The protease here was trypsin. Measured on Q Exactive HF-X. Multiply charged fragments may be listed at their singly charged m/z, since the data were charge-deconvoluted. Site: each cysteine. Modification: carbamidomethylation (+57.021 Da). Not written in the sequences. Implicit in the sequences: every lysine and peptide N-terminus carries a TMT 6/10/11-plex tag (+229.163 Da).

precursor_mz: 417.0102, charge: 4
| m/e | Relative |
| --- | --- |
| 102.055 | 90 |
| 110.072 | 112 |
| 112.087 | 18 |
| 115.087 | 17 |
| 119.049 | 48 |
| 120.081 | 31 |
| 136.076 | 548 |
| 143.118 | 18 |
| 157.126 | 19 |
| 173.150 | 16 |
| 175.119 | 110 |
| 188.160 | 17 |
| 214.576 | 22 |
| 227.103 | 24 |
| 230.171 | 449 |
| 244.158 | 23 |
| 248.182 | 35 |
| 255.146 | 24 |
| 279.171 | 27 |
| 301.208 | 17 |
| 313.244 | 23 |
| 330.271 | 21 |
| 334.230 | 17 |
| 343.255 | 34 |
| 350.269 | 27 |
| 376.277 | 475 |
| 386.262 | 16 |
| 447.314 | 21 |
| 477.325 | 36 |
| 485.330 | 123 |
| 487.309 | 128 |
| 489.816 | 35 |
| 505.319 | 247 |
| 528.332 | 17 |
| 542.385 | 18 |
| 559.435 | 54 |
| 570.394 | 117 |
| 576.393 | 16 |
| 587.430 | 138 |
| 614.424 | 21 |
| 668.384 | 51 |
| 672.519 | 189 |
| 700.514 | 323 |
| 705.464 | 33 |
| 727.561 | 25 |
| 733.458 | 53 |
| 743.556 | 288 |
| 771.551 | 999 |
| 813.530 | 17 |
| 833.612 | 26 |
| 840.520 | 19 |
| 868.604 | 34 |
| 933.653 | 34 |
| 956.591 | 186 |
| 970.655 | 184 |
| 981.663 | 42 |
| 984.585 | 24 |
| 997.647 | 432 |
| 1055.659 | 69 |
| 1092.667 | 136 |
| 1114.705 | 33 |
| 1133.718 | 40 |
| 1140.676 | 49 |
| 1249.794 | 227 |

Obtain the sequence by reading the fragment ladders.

Precursor neutral mass is 1664.012 Da (m/z 417.0102, charge state 4+).

y ions, from the C-terminus, starting at water plus a proton (19.018):
y1 376.277: +357.259 = K(+229.16)
y2 505.319: +129.042 = E
y3 668.384: +163.065 = Y
From the last y ion to the whole peptide (MH+): 996.63 = a stretch that the mass alone does not identify

The b-ion series, read from the N-terminus, with a start of 1.007 (one proton):
b1 587.430: +586.423 = K(+229.16) with the terminal +229.16
b2 700.514: +113.084 = L/I
b3 771.551: +71.037 = A
b4 868.604: +97.053 = P
b5 997.647: +129.043 = E
End of the b ladder to MH+ - H2O: 649.36 = a stretch that the mass alone does not identify

The matched peptide reads KLAPEYEK and has a calculated mass of 1664.012 Da. The mass differences alone cannot distinguish L from I.

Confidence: 99%
Peaks accounted for: 102.055 is immonium E | 136.076 is immonium Y | 227.103 is int(PE) | 230.171 is cleaved tag | 244.158 is y2-18^2+ | 376.277 is y1 | 487.309 is y2-18 | 505.319 is y2 | 559.435 is a1 | 587.430 is b1 | 668.384 is y3 | 672.519 is a2 | 700.514 is b2 | 743.556 is a3 | 771.551 is b3 | 868.604 is b4 | 997.647 is b5